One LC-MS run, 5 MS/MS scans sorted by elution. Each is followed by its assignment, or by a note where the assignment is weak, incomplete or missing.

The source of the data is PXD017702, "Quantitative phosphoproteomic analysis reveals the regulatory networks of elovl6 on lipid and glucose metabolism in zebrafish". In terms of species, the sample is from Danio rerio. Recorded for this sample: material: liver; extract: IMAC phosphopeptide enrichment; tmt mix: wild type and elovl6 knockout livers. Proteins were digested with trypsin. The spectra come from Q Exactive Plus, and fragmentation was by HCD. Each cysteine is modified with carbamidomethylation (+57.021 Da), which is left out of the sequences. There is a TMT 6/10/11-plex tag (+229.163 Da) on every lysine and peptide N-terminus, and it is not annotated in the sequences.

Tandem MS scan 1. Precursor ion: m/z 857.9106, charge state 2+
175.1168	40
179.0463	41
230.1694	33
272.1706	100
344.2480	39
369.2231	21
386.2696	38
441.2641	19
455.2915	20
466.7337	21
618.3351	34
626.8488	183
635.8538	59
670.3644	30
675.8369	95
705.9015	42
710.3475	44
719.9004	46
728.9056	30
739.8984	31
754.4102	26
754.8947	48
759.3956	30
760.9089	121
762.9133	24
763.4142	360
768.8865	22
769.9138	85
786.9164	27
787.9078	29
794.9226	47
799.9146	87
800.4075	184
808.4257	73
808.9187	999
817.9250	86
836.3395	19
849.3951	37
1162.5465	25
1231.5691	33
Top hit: RS[Phospho]GRLPASTDSVC
Est. probability: 90%
Monoisotopic mass: 1713.8072 Da; Bonds covered: 5 of 12
Fragment annotation:
175.1168	40	unknown
179.0463	41	y1
230.1694	33	tag ion
272.1706	100	unknown
344.2480	39	unknown
369.2231	21	unknown
386.2696	38	b1
441.2641	19	unknown
455.2915	20	b2-H3PO4
466.7337	21	unknown
618.3351	34	unknown
626.8488	183	b10-H3PO4(2+)
635.8538	59	unknown
670.3644	30	b11-H3PO4(2+)
675.8369	95	b10(2+)
705.9015	42	unknown
710.3475	44	b11-H2O(2+)
719.9004	46	b12-H3PO4(2+)
728.9056	30	unknown
739.8984	31	unknown
754.4102	26	unknown
754.8947	48	unknown
759.3956	30	unknown
760.9089	121	unknown
762.9133	24	unknown
763.4142	360	unknown
768.8865	22	b12(2+)
769.9138	85	unknown
786.9164	27	unknown
787.9078	29	unknown
794.9226	47	unknown
799.9146	87	unknown
800.4075	184	unknown
808.4257	73	unknown
808.9187	999	precursor-H3PO4(2+)
817.9250	86	unknown
836.3395	19	y8
849.3951	37	precursor-NH3(2+)
1162.5465	25	y11
1231.5691	33	y12-H3PO4

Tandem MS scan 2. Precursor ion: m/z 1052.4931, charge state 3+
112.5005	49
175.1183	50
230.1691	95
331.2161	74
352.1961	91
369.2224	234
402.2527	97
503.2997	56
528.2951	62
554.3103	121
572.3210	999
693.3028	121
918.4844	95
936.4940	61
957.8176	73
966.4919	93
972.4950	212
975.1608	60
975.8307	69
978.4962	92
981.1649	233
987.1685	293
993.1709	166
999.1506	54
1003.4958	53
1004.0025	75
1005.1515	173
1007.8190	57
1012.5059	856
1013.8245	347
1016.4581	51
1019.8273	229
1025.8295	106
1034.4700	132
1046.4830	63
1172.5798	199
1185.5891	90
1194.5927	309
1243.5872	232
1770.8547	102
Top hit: TATS[Phospho]PPTS[Phospho]PRPGSGTGAPSSSGSSTAIPPR
Est. probability: 90%
Monoisotopic mass: 3154.4536 Da; Bonds covered: 8 of 29
Fragment annotation:
112.5005	49	unknown
175.1183	50	y1
230.1691	95	tag ion
331.2161	74	b1
352.1961	91	y3-NH3
369.2224	234	y3
402.2527	97	b2
503.2997	56	b3
528.2951	62	unknown
554.3103	121	unknown
572.3210	999	b4-H3PO4
693.3028	121	b10(2+)
918.4844	95	unknown
936.4940	61	unknown
957.8176	73	unknown
966.4919	93	unknown
972.4950	212	unknown
975.1608	60	unknown
975.8307	69	unknown
978.4962	92	unknown
981.1649	233	unknown
987.1685	293	unknown
993.1709	166	unknown
999.1506	54	unknown
1003.4958	53	y22-H2O(2+)
1004.0025	75	y22-H2O(2+) 13C
1005.1515	173	unknown
1007.8190	57	unknown
1012.5059	856	y22(2+)
1013.8245	347	unknown
1016.4581	51	unknown
1019.8273	229	precursor-H3PO4(3+)
1025.8295	106	unknown
1034.4700	132	b8-H3PO4
1046.4830	63	precursor-H2O(3+)
1172.5798	199	unknown
1185.5891	90	unknown
1194.5927	309	y26-H3PO4(2+)
1243.5872	232	y26(2+)
1770.8547	102	y20

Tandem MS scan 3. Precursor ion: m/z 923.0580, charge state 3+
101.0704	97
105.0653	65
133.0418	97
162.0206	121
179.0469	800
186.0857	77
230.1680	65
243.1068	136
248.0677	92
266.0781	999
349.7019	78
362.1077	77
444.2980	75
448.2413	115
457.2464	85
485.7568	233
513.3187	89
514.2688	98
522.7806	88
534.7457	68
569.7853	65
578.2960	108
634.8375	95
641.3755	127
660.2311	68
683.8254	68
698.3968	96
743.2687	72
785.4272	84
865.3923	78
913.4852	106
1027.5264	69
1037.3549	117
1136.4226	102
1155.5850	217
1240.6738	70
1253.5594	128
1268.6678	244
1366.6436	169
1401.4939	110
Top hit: TLS[Phospho]QGSQGGQLPPS[Phospho]PSNTM[Oxidation]EVSC
Est. probability: 70%
Also possible: TLS[Phospho]QGSQGGQLPPSPS[Phospho]NTM[Oxidation]EVSC 15%; TLS[Phospho]QGSQGGQLPPSPSNT[Phospho]M[Oxidation]EVSC 10%
Too few site-determining ions to place the modification firmly.
Fragment annotation (top candidate):
101.0704	97	imm. Q
105.0653	65	unknown
133.0418	97	imm. C(cam)
162.0206	121	unknown
179.0469	800	y1
186.0857	77	QG internal
230.1680	65	tag ion
243.1068	136	QGG internal
248.0677	92	y2-H2O
266.0781	999	y2
349.7019	78	unknown
362.1077	77	PPS[Phospho] internal
444.2980	75	b2
448.2413	115	unknown
457.2464	85	unknown
485.7568	233	unknown
513.3187	89	b3-H3PO4
514.2688	98	unknown
522.7806	88	unknown
534.7457	68	unknown
569.7853	65	unknown
578.2960	108	unknown
634.8375	95	unknown
641.3755	127	b4-H3PO4
660.2311	68	PPS[Phospho]PSN internal
683.8254	68	unknown
698.3968	96	b5-H3PO4
743.2687	72	unknown
785.4272	84	b6-H3PO4
865.3923	78	b6-H2O
913.4852	106	b7-H3PO4
1027.5264	69	b9-H3PO4
1037.3549	117	unknown
1136.4226	102	unknown
1155.5850	217	b10-H3PO4
1240.6738	70	unknown
1253.5594	128	b10
1268.6678	244	b11-H3PO4
1366.6436	169	b11
1401.4939	110	y12

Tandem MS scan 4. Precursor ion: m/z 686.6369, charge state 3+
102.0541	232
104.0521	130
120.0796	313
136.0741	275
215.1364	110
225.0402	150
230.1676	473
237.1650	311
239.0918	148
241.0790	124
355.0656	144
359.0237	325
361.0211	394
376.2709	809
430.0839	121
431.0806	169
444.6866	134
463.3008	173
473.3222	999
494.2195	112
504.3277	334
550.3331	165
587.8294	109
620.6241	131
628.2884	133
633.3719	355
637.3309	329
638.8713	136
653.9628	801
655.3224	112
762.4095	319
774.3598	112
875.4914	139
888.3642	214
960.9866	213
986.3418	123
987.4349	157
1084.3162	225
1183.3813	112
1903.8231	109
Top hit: EMS[Phospho]S[Phospho]MEVIEEQK
Est. probability: 90%
Monoisotopic mass: 2056.8905 Da; Bonds covered: 6 of 11
Fragment annotation:
102.0541	232	imm. E
104.0521	130	imm. M
120.0796	313	unknown
136.0741	275	unknown
215.1364	110	unknown
225.0402	150	unknown
230.1676	473	tag ion
237.1650	311	unknown
239.0918	148	unknown
241.0790	124	unknown
355.0656	144	unknown
359.0237	325	unknown
361.0211	394	unknown
376.2709	809	y1
430.0839	121	unknown
431.0806	169	unknown
444.6866	134	unknown
463.3008	173	unknown
473.3222	999	unknown
494.2195	112	unknown
504.3277	334	y2
550.3331	165	unknown
587.8294	109	unknown
620.6241	131	unknown
628.2884	133	unknown
633.3719	355	y3
637.3309	329	unknown
638.8713	136	unknown
653.9628	801	unknown
655.3224	112	unknown
762.4095	319	y4
774.3598	112	unknown
875.4914	139	y5
888.3642	214	unknown
960.9866	213	unknown
986.3418	123	b6-H3PO4
987.4349	157	unknown
1084.3162	225	b6
1183.3813	112	b7
1903.8231	109	unknown

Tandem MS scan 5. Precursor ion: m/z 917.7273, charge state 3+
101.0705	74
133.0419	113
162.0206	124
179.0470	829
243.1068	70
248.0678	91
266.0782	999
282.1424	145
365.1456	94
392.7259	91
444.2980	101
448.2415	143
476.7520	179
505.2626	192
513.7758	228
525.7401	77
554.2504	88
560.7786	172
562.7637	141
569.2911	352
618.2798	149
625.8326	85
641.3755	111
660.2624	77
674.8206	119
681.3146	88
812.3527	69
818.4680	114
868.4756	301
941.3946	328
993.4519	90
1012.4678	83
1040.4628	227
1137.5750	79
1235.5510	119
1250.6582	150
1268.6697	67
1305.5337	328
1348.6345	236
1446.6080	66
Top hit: TLS[Phospho]QGS[Phospho]QGGQLPPSPSNTMEVSC
Est. probability: 90%
Monoisotopic mass: 2750.1533 Da; Bonds covered: 5 of 22
Fragment annotation:
101.0705	74	imm. Q
133.0419	113	imm. C(cam)
162.0206	124	unknown
179.0470	829	y1
243.1068	70	QGG internal
248.0678	91	y2-H2O
266.0782	999	y2
282.1424	145	PPS internal
365.1456	94	y3
392.7259	91	unknown
444.2980	101	b2
448.2415	143	unknown
476.7520	179	unknown
505.2626	192	unknown
513.7758	228	unknown
525.7401	77	unknown
554.2504	88	unknown
560.7786	172	unknown
562.7637	141	unknown
569.2911	352	unknown
618.2798	149	unknown
625.8326	85	unknown
641.3755	111	b4-H3PO4
660.2624	77	PSNTME internal
674.8206	119	unknown
681.3146	88	unknown
812.3527	69	unknown
818.4680	114	unknown
868.4756	301	unknown
941.3946	328	unknown
993.4519	90	b7-H3PO4
1012.4678	83	unknown
1040.4628	227	unknown
1137.5750	79	unknown
1235.5510	119	b10-H3PO4
1250.6582	150	unknown
1268.6697	67	unknown
1305.5337	328	y12
1348.6345	236	b11-H3PO4
1446.6080	66	b11